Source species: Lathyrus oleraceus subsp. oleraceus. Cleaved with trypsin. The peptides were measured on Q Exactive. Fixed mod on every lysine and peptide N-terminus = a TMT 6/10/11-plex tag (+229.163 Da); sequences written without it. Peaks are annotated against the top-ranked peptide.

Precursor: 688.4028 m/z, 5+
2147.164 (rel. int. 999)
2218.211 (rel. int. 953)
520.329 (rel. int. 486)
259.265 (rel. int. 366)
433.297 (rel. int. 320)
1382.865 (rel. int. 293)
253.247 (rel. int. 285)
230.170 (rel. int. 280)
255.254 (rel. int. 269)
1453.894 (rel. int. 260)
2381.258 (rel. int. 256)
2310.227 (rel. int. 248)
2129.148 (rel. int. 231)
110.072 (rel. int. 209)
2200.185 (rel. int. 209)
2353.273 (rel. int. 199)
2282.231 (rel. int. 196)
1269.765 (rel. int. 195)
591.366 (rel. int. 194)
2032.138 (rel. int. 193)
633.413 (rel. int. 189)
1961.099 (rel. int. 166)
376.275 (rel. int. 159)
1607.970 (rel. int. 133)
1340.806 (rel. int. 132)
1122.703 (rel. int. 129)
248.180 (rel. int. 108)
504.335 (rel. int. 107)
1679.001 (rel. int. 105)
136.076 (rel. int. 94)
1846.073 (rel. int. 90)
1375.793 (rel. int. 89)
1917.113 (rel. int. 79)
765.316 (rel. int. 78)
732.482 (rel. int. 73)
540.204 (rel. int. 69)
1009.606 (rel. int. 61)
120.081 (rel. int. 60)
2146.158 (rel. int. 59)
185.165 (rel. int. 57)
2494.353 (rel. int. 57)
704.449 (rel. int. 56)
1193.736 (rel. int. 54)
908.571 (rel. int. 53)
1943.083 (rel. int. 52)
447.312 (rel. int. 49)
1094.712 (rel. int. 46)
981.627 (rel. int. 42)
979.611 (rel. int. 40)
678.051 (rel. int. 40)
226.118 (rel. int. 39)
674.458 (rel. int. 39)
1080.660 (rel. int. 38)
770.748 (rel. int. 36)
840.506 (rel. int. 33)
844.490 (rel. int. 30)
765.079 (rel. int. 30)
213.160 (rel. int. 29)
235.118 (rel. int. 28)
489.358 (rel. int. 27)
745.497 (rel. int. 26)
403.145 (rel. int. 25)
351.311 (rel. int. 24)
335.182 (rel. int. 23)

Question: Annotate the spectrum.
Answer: y2 at 447.312, y3 at 504.335, y4 at 591.366, y5 at 704.449, b2 at 674.458, b4 at 908.571, b6 at 1122.703, b7 at 1269.765, b8 at 1382.865, b10 at 1607.970, b12 at 1846.073, b13 at 1961.099, b14 at 2032.138, b14 3+ at 678.051, b15 at 2147.164, b16 at 2310.227, b16 3+ at 770.748, b13-H2O at 1943.083, b15-H2O at 2129.148, a6 at 1094.712, a16 at 2282.231, internal-TDAD at 403.145, H immonium at 110.072, F immonium at 120.081, Y immonium at 136.076, cleaved tag at 230.170

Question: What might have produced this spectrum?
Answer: SKPHTIFLPQHTDADYILVVLSGKA
Assignment confidence: 99%

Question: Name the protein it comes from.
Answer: Vicilin (P13918, Pisum sativum), residues 80 to 104 (other genes whose proteins hold it: 3).

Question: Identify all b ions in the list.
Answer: b2, b4, b6, b7, b8, b10, b12, b13, b14, b15 and b16.

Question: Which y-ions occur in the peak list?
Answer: y2, y3, y4 and y5.